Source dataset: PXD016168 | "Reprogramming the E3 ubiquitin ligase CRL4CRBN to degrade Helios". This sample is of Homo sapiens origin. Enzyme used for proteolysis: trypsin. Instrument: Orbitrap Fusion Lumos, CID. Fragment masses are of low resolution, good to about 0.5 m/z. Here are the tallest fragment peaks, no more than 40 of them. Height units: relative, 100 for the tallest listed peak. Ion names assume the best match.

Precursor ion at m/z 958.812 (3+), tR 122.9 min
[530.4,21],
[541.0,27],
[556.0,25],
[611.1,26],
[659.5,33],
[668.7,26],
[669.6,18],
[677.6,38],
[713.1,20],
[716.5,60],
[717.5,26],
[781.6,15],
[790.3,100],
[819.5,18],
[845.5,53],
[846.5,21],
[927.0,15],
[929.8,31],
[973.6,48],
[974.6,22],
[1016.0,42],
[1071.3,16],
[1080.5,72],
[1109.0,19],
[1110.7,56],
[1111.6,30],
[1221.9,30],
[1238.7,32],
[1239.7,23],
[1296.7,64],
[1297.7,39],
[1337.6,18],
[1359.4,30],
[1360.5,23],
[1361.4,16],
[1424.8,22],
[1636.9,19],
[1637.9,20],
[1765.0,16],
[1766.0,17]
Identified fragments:
* 530.4 = y3
* 541.0 = b7++
* 556.0 = y7++
* 659.5 = b4
* 668.7 = b10-H2O++
* 677.6 = b10++
* 713.1 = b11++
* 716.5 = y4
* 717.5 = y4 13C
* 790.3 = y12++
* 819.5 = b5
* 845.5 = y5
* 846.5 = y5 13C
* 973.6 = y6
* 974.6 = y6 13C
* 1016.0 = b16++
* 1071.3 = b17-H2O++
* 1080.5 = b17++ or b7
* 1110.7 = y7
* 1111.6 = y7 13C
* 1221.9 = b19++
* 1238.7 = y8
* 1239.7 = y8 13C
* 1296.7 = b9
* 1297.7 = b9 13C
* 1337.6 = y9
* 1424.8 = b11
* 1636.9 = b13
* 1637.9 = b13 13C
* 1765.0 = b14
* 1766.0 = b14 13C
ID: (tmt)-TQTVC(cam)NFTDGALVQHQEWD(-h2o)GK(tmt)
Estimated probability: 85%
Other contenders: something else (confidence 15%)
Modifications: a TMT 6/10/11-plex tag on the N-terminus, carbamidomethylation on C5, dehydration on D19 and a TMT 6/10/11-plex tag on K21; Chemical formula: C120[13C]8H194N32[15N]2O39S; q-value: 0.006; Observed mass: 2873.414 Da; Residues whose order the peaks leave open: T1-V4, N6-F7, T8-D9, G20-K21